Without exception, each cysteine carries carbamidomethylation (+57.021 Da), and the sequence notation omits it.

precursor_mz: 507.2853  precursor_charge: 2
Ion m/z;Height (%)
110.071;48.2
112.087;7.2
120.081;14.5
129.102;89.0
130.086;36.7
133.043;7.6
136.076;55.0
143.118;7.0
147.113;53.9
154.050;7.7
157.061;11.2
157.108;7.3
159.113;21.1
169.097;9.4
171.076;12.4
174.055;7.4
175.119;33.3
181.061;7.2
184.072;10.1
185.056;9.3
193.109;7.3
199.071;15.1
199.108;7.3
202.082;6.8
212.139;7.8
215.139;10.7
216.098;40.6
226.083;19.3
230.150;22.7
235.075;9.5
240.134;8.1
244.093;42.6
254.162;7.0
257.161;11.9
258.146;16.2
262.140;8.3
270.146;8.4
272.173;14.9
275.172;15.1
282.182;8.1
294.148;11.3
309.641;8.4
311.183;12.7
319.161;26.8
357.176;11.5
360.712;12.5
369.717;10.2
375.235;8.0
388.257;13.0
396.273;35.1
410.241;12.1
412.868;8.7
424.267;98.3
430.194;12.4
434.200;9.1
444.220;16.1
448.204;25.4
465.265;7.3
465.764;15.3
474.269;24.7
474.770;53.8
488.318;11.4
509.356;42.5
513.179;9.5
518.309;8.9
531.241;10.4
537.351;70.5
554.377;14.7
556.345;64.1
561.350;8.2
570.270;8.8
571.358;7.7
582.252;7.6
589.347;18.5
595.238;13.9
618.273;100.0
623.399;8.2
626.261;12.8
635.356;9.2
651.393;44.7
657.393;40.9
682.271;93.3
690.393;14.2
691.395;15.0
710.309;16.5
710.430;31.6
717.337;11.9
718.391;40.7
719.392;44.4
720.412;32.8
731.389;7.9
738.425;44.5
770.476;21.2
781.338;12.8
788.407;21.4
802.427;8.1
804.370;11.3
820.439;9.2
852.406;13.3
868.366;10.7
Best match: NEITPALQK
Match confidence: 0.99
Runners-up: n/a
Formula: C44H76N12O15; Share of listed intensity explained: 23%; Bonds covered: 7 of 8; Source protein: Large ribosomal subunit protein uL5 (rplE, A0A857DH85); Residues: 10-18; Residues whose order the peaks leave open: N1-E2
Assignments: 129.102 [y1-H2O]; 130.086 [y1-NH3]; 147.113 [y1]; 216.098 [a2]; 226.083 [b2-H2O]; 230.150 [y4 2+]; 244.093 [b2]; 257.161 [y2-H2O]; 258.146 [y2-NH3]; 275.172 [y2]; 357.176 [b3]; 388.257 [y3]; 556.345 [y5]; 657.393 [y6]; 770.476 [y7]
Likely interfering peptide: RPGLINSVSM(ox)EGDK/3 at m/z 506.92, with 254.162 [b2]; 262.140 [y2]; 311.183 [b3]; 319.161 [y3]; 424.267 [b4]; 448.204 [y4]; 537.351 [b5]; 595.238 [y5]; 651.393 [b6]; 682.271 [y6]; 738.425 [b7]; 781.338 [y7]; 868.366 [y8]

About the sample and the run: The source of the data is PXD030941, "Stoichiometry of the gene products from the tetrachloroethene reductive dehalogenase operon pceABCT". The sample was taken from Dehalobacter restrictus. Cleavage enzyme: trypsin. Acquired on Orbitrap Exploris 480 with HCD.